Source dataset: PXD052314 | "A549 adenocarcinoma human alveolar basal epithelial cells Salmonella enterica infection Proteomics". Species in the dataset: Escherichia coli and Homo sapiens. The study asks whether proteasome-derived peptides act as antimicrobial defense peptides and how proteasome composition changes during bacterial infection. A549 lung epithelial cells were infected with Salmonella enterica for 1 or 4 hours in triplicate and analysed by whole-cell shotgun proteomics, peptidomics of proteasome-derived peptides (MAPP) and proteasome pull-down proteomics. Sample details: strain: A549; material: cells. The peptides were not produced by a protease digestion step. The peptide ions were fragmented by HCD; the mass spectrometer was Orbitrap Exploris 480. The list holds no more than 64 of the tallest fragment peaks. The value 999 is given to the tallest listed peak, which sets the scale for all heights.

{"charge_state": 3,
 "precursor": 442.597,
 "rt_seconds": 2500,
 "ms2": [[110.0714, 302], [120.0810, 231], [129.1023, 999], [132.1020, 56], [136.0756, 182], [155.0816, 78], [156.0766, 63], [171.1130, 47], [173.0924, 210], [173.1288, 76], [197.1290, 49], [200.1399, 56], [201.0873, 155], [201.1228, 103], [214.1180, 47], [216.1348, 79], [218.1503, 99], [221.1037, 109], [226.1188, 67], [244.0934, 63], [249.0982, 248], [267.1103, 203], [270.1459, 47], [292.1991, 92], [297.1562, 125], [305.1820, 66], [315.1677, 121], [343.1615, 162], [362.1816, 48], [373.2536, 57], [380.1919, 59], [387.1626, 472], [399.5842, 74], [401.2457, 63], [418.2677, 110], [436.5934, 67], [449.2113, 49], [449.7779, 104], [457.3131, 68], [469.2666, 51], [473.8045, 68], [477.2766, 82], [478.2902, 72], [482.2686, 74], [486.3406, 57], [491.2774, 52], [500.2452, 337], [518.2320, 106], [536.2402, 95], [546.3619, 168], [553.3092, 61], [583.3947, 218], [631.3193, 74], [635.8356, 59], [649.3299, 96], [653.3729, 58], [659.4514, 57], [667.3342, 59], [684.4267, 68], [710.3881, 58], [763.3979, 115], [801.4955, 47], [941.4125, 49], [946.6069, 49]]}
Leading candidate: EHISSLIKLSKA
Probability correct: 99%
Mods: none | Formula: C59H104N16O18 | Intensity explained: 29% | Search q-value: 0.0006 | Taxon: Homo sapiens | Residues whose order the peaks leave open: S4-L6, K11-A12
Identified fragments:
* 110.0714 = imm H
* 200.1399 = y2-H2O
* 201.1228 = y2-NH3
* 218.1503 = y2
* 249.0982 = b2-H2O
* 267.1103 = b2
* 305.1820 = y3
* 362.1816 = b3-H2O
* 380.1919 = b3
* 399.5842 = y11 3+
* 401.2457 = y4-NH3
* 418.2677 = y4
* 436.5934 = prec-H2O 3+
* 449.2113 = b4-H2O
* 457.3131 = int(KLSK)
* 473.8045 = y9 2+
* 536.2402 = b5-H2O
* 546.3619 = y5
* 649.3299 = b6-H2O
* 659.4514 = y6
* 667.3342 = b6
* 946.6069 = y9